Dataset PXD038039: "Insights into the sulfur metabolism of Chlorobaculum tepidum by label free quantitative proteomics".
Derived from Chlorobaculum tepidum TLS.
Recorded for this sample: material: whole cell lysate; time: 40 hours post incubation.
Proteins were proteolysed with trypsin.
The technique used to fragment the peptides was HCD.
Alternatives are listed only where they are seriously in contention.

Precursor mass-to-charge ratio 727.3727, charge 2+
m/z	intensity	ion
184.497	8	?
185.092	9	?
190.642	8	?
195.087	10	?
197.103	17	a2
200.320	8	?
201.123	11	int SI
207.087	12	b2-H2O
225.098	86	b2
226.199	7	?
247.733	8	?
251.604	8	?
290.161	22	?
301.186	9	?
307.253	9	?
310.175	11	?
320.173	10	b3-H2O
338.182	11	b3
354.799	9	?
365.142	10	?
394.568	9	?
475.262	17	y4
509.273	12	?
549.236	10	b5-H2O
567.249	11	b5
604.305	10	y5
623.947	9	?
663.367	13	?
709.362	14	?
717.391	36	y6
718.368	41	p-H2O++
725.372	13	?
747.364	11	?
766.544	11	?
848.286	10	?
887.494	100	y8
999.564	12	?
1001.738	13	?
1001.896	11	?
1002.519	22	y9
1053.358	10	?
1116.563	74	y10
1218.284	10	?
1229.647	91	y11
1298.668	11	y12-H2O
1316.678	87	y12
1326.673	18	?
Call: HSINDGIIENSVR
Chance of being right: 0.99
Alternative assignments: -
PTMs: none
Calculated monoisotopic mass: 1452.7321 Da
Bond coverage: 8 of 12
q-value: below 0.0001
Taxon: Chlorobaculum tepidum
Order not shown by the fragments: G6-I7, N10-R13